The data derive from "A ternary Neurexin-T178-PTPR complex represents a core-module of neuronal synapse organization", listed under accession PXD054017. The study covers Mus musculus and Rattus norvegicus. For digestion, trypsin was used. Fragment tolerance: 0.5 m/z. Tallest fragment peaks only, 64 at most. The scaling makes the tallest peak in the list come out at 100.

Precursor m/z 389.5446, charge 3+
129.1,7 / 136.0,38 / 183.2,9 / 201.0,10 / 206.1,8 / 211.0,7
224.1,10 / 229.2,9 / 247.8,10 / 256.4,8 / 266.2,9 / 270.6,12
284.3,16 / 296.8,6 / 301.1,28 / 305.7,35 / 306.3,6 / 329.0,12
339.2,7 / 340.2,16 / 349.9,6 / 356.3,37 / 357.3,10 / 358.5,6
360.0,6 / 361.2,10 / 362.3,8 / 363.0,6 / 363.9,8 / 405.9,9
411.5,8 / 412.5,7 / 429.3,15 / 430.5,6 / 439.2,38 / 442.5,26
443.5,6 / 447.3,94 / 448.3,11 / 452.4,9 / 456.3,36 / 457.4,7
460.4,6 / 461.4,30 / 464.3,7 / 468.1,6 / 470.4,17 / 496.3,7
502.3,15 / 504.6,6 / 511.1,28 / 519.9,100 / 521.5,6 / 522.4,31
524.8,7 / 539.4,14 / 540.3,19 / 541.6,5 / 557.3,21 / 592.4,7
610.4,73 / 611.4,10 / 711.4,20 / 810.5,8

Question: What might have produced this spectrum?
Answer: KVEVTYYHK
Confidence in the match: firm

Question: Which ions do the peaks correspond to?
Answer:
mz,ion
136.0,immonium Y
224.1,y3++
266.2,y2-H2O
284.3,y2
305.7,y4++
339.2,b3-H2O
340.2,b3-NH3
356.3,y5++
361.2,b6++
405.9,y6++
429.3,y3-H2O
442.5,b7++
447.3,y3
448.3,y3 isotope
456.3,b4
457.4,b4 isotope
461.4,y7-H2O++
470.4,y7++
511.1,b8++ or y8-H2O++
519.9,y8++
539.4,b5-H2O
540.3,b5-NH3
557.3,b5
610.4,y4
611.4,y4 isotope
711.4,y5
810.5,y6

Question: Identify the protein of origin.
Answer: Voltage-gated inwardly rectifying potassium channel KCNH7 (Kcnh7, Q9ER47, Mus musculus), residues 93 to 101; it is shared, with other genes numbering 1.

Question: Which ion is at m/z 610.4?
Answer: What appears at m/z 610.4 is y4, namely the last 4 residues (YYHK), charge 1+.

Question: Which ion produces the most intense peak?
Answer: m/z 519.9 is assigned as y8++, that is, the last 8 residues (VEVTYYHK), charge 2+.

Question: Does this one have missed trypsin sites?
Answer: Yes, 1: after K1.